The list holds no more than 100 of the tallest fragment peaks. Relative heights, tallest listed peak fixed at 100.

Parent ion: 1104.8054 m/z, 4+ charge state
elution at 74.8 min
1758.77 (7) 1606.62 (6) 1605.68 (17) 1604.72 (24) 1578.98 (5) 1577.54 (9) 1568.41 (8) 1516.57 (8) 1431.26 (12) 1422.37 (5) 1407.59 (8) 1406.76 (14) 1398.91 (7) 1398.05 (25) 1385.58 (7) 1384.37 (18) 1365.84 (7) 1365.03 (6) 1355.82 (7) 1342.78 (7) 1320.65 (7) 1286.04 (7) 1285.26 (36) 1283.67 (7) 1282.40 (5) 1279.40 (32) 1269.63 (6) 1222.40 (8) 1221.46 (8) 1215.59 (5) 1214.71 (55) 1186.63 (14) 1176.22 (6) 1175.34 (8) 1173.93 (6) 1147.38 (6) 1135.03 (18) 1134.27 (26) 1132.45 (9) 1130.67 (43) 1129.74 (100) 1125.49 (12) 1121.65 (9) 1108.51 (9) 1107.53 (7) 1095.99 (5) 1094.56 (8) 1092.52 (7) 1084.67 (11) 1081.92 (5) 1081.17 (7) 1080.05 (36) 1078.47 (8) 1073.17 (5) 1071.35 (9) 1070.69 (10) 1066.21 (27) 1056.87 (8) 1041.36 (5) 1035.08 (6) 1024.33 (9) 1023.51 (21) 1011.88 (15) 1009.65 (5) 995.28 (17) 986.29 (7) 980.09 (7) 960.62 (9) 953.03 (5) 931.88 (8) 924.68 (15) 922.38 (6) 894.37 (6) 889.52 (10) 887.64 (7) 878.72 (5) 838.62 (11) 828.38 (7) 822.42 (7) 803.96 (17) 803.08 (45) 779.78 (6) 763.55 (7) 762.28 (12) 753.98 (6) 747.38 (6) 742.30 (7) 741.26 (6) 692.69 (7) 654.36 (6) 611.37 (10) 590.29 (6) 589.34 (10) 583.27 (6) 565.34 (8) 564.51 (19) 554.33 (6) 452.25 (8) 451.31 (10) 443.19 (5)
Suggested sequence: (tmtpro)-HFPC(triox)GNVNYGYQQQGLPLEAATAPGAGHYEDTILK(tmtpro)
Posterior probability: 80%
Could also be: other, 20%
Observed mass: 4415.192 Da
Assigned peaks: 451.31 [y1] | 564.51 [y2] | 838.62 [y13²⁺] | 924.68 [y15²⁺] | 1129.74 [y19²⁺] | 1186.63 [y20²⁺] | 1214.71 [y21²⁺] | 1342.78 [y23²⁺] | 1011.88 [y26³⁺] | 1066.21 [y27³⁺] | 589.34 [b2] | 894.37 [b5] | 1107.53 [b7] | 554.33 [b7²⁺] | 1221.46 [b8] | 611.37 [b8²⁺] | 1384.37 [b9] | 995.28 [b14²⁺] | 1023.51 [b15²⁺] | 1080.05 [b16²⁺] | 1285.26 [b20²⁺] | 1320.65 [b21²⁺] | 1132.45 [b29³⁺] | 803.08 [b11²⁺ or y12²⁺] | 1406.76 [b23²⁺ or y24²⁺] | 1604.72 [y12 or b11] | 565.34 [y2 iso1] | 1222.40 [b8 iso1]

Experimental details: Source organism: Homo sapiens. Streptavidin pull-down of biotinylated proteins, on-bead LysC/trypsin digestion, TMTpro 16-plex labelling, high-pH reversed-phase fractionation into 5 fractions; nanoLC C18 on Orbitrap Fusion Lumos, SPS-MS3 reporter quantitation. Conditions of this sample: strain: neuroblastoma cell line expressing inducible ALK-BirA*; material: cells; extract: streptavidin pull-down of biotinylated proteins. Cleaved with trypsin. Precursors were fragmented using CID; instrument: Orbitrap Fusion Lumos. Fragment tolerance: 0.5 m/z.